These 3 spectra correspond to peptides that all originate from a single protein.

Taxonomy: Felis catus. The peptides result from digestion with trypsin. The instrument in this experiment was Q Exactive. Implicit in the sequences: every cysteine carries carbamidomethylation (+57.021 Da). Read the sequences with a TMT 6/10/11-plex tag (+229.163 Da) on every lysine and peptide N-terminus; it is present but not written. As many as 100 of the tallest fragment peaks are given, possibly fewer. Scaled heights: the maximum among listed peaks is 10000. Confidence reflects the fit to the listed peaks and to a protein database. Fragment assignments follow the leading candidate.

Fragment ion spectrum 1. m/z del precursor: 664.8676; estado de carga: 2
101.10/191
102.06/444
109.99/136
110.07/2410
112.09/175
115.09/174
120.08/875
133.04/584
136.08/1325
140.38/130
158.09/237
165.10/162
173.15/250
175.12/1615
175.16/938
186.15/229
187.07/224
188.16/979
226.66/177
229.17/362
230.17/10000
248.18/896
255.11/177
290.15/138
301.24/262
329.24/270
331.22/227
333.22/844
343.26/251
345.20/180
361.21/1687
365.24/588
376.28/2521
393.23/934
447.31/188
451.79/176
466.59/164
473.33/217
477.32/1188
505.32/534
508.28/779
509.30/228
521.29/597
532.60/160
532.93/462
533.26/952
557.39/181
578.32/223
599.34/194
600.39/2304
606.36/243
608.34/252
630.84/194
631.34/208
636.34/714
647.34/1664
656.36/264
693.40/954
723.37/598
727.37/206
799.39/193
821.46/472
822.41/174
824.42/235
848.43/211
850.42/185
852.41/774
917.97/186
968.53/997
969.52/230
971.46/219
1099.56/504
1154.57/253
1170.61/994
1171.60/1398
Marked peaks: 376.28 y1+, 477.32 y2+, 606.36 y3+, 693.40 y4+, 821.46 y5+, 968.53 y6+, 361.21 b1+, 508.28 b2+, 636.34 b3+, 723.37 b4+, 852.41 b5+, 333.22 a1+, 608.34 a3+, 824.42 a5+, 102.06 E immonium, 120.08 F immonium, 230.17 cleaved tag
Peptide candidates:
1. MFQSETK - 99%

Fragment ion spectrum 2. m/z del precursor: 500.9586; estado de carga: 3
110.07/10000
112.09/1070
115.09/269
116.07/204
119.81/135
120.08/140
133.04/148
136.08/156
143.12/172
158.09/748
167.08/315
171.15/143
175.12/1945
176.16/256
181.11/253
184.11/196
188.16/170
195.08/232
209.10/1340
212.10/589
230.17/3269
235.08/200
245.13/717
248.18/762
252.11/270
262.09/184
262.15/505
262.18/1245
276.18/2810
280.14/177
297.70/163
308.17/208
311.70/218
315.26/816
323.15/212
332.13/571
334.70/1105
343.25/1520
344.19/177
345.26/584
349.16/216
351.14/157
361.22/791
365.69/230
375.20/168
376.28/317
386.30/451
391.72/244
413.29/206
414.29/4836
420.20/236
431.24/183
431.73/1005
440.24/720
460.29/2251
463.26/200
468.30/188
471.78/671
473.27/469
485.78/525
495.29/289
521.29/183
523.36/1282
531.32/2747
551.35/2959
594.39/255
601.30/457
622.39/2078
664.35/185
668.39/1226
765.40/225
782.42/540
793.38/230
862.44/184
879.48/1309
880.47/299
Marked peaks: 175.12 y1+, 262.15 y2+, 361.22 y3+, 460.29 y4+, 531.32 y5+, 668.39 y6+, 334.70 y6++, 782.42 y7+, 391.72 y7++, 879.48 y8+, 440.24 y8++, 343.25 b1+, 414.29 b2+, 551.35 b3+, 276.18 b3++, 622.39 b4+, 311.70 b4++, 485.78 b7++, 521.29 b8++, 158.09 y1-NH3+, 245.13 y2-NH3+, 344.19 y3-NH3+, 765.40 y7-NH3+, 431.24 y8-H2O++, 431.73 y8-NH3++, 315.26 a1+, 386.30 a2+, 523.36 a3+, 594.39 a4+, 495.29 parent-NH3+++, 181.11 internal AH-CO, 184.11 internal PN-CO, 209.10 internal AH, 212.10 internal PN, 252.11 internal NH, 280.14 internal AHA, 308.17 internal HAV, 323.15 internal NHA, 349.16 internal PNH, 420.20 internal HAPN, 110.07 H immonium, 112.09 R-NH3 immonium, 230.17 cleaved tag
Peptide candidates:
1. LAHAPNHAVVSR - 99%

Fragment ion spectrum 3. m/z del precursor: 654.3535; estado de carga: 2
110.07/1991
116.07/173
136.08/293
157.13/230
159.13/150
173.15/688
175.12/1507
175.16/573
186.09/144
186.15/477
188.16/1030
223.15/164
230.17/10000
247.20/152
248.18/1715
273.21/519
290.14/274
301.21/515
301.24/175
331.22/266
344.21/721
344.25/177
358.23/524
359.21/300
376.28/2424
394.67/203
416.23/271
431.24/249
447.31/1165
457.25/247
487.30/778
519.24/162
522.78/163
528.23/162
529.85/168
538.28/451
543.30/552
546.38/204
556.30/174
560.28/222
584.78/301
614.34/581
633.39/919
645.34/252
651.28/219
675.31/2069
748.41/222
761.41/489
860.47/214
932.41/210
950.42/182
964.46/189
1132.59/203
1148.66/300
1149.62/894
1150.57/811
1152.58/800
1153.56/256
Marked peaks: 376.28 y1+, 447.31 y2+, 633.39 y3+, 748.41 y4+, 344.21 b1+, 431.24 b2+, 560.28 b3+, 675.31 b4+, 932.41 b6+, 645.34 parent-H2O++, 230.17 cleaved tag
Peptide candidates:
1. NSEDWAK - 99%

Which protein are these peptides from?
Serotransferrin (TF, A0ABI7XZV6).

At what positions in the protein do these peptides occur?
NSEDWAK (575-581), LAHAPNHAVVSR (608-619), MFQSETK (650-656).

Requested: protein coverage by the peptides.
26/708 residues (4%).